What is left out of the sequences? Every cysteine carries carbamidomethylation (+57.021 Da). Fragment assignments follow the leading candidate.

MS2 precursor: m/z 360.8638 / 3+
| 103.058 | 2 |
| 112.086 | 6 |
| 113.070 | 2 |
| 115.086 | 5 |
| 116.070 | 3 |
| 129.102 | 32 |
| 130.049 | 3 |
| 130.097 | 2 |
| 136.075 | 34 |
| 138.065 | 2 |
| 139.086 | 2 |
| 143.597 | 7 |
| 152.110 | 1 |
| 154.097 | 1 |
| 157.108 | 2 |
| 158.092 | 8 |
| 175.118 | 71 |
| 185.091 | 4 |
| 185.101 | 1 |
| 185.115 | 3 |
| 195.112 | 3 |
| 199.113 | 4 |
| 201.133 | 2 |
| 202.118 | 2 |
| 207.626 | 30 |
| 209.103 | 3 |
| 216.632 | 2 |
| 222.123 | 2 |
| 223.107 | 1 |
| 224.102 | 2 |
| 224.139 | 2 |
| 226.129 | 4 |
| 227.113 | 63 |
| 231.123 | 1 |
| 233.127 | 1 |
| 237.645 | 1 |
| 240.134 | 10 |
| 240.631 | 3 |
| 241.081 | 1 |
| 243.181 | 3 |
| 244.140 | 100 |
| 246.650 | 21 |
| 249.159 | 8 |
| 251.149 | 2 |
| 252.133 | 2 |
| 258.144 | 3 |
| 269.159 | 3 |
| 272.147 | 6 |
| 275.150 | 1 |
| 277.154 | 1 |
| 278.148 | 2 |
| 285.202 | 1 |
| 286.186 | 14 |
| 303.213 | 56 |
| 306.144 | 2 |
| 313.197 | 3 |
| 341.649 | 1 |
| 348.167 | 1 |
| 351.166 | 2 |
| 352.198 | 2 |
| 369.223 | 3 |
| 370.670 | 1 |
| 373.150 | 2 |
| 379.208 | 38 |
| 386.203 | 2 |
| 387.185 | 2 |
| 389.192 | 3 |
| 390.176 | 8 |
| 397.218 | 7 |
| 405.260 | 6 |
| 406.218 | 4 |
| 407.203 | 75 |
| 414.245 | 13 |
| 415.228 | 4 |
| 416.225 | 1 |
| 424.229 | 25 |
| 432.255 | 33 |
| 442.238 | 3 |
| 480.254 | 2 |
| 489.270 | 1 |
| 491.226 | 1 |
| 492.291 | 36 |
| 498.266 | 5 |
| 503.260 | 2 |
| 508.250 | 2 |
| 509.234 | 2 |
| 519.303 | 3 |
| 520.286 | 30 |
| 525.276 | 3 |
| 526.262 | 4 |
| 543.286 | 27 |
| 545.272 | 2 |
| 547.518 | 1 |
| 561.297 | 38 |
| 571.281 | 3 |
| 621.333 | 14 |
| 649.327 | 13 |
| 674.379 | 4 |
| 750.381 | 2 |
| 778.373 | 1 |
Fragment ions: 244.140: b2, 407.203: b3, 175.118: y1, 227.113: b2-17, 303.213: y2, 561.297: y4, 379.208: a3, 492.291: a4, 136.075: imm Y, 432.255: y3, 520.286: b4, 207.626: y3-18(2+), 543.286: y4-18, 286.186: y2-17, 621.333: a5, 649.327: b5, 414.245: y3-18, 240.134: internal EK-18, 390.176: b3-17, 249.159: internal YI-28, 158.092: y1-17, 143.597: y2-17(2+), 112.086: imm R-17, 272.147: y4-18(2+), 226.129: b2-18, 415.228: y3-17, 674.379: y5, 389.192: b3-18, 258.144: internal EK, 387.185: internal EEK, 503.260: b4-17, 216.632: y3(2+), 252.133: b4-17(2+), 157.108: y1-18, 778.373: b6, 277.154: internal YI, 152.110: y2(2+), 285.202: y2-18
Peptide: SRYIEEKR
Reliability: 99%
Also possible: none found
Formula: C46H77N15O15; Calculated mass: 1079.5724 Da; Precursor mass error: -2.6 ppm; Intensity explained: 78%; Cleavages seen: 6 of 7; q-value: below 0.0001; Measured neutral mass: 1079.570 Da; Residues whose order the peaks leave open: S1-R2

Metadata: The sample under study is from Flavobacterium johnsoniae UW101. Proteolysis was carried out with trypsin. Spectra from Orbitrap Fusion Lumos.